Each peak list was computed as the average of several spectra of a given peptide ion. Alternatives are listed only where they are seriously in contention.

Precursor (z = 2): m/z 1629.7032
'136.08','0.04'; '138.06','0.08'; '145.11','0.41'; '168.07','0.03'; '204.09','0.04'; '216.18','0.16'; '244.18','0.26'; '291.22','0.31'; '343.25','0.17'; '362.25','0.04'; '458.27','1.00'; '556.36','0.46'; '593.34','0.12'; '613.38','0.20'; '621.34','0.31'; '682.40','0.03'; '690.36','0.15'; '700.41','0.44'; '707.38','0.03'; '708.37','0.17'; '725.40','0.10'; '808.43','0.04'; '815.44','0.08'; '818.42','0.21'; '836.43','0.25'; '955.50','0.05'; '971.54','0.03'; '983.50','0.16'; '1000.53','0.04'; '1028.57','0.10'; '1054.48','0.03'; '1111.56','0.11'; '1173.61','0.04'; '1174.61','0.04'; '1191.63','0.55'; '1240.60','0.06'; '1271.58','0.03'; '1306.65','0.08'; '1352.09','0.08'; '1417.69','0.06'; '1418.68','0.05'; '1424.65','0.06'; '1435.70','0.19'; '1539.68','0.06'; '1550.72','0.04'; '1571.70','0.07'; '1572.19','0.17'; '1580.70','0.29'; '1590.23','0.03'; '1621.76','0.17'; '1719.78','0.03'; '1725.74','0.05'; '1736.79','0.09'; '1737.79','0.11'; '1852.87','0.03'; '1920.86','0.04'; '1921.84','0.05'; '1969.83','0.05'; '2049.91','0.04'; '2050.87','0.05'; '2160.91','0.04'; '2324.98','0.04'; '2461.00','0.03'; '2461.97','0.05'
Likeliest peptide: (+144.10)-VVDYSQFQES(+79.97)DDADEDYGRDSGPPAK(+144.10) (99%)
PTMs: an iTRAQ 4-plex tag on the N-terminus, phosphorylation on S10 and an iTRAQ 4-plex tag on K26; Formula: C130[13C]6H201N34[15N]2O55P; Intensity explained: 83%; Backbone bonds with an ion: 23 of 25; Protein match: Nuclear ubiquitous casein and cyclin-dependent kinase substrate 1 (Nucks1, Q80XU3); Taxon: Mus musculus; Order taken from the database: S10-D11
Peak identities:
'136.08','0.04' (Y immonium); '138.06','0.08' (unassigned); '145.11','0.41' (whole tag); '168.07','0.03' (unassigned); '204.09','0.04' (unassigned); '216.18','0.16' (a1); '244.18','0.26' (b1); '291.22','0.31' (y1); '343.25','0.17' (b2); '362.25','0.04' (y2); '458.27','1.00' (b3); '556.36','0.46' (y4); '593.34','0.12' (a4); '613.38','0.20' (y5); '621.34','0.31' (b4); '682.40','0.03' (y6-H2O); '690.36','0.15' (b5-H2O); '700.41','0.44' (y6); '707.38','0.03' (unassigned); '708.37','0.17' (b5); '725.40','0.10' (unassigned); '808.43','0.04' (a6); '815.44','0.08' (y7); '818.42','0.21' (b6-H2O); '836.43','0.25' (b6); '955.50','0.05' (a7); '971.54','0.03' (y8); '983.50','0.16' (b7); '1000.53','0.04' (unassigned); '1028.57','0.10' (y9); '1054.48','0.03' (unassigned); '1111.56','0.11' (b8); '1173.61','0.04' (y10-H2O); '1174.61','0.04' (y10-H2O 13C); '1191.63','0.55' (y10); '1240.60','0.06' (b9); '1271.58','0.03' (unassigned); '1306.65','0.08' (y11); '1352.09','0.08' (y23-H3PO4²⁺); '1417.69','0.06' (y12-H2O); '1418.68','0.05' (y12-NH3); '1424.65','0.06' (b11-H3PO4); '1435.70','0.19' (y12); '1539.68','0.06' (b12-H3PO4); '1550.72','0.04' (y13); '1571.70','0.07' (unassigned); '1572.19','0.17' (unassigned); '1580.70','0.29' (unassigned); '1590.23','0.03' (unassigned); '1621.76','0.17' (y14); '1719.78','0.03' (unassigned); '1725.74','0.05' (b14-H3PO4); '1736.79','0.09' (y15); '1737.79','0.11' (y15 13C); '1852.87','0.03' (unassigned); '1920.86','0.04' (unassigned); '1921.84','0.05' (unassigned); '1969.83','0.05' (unassigned); '2049.91','0.04' (unassigned); '2050.87','0.05' (unassigned); '2160.91','0.04' (unassigned); '2324.98','0.04' (unassigned); '2461.00','0.03' (unassigned); '2461.97','0.05' (unassigned)

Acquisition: Sample organism: Mus musculus. Frag. method: HCD.